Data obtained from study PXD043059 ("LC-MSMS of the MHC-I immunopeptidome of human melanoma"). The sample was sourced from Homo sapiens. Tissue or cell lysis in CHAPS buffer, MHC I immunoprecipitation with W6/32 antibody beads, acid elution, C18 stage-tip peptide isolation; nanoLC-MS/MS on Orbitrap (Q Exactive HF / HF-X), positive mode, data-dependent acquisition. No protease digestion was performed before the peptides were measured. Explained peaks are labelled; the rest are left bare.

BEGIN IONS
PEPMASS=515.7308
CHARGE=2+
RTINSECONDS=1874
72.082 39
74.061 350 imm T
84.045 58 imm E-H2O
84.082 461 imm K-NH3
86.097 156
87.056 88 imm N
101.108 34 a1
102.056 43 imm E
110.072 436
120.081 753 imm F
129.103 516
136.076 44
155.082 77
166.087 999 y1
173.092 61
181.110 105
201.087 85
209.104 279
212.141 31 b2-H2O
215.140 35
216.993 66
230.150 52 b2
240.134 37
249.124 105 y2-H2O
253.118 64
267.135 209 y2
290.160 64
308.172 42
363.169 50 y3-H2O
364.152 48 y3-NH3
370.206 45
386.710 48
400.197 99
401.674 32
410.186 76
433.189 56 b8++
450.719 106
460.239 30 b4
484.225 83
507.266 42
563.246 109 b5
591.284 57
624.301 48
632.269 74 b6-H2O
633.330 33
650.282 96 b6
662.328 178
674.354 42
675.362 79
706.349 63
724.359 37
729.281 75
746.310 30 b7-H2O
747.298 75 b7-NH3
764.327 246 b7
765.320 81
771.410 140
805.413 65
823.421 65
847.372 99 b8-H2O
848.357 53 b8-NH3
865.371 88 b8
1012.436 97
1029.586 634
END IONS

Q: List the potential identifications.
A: KTTECSNTF (99%)
Another precursor seems to contribute: HAVGPEAHTI [z=2] - b2 = 209.10; b3 = 308.17; y3 = 370.21; b6 = 591.28; b7 = 662.33; y7 = 724.36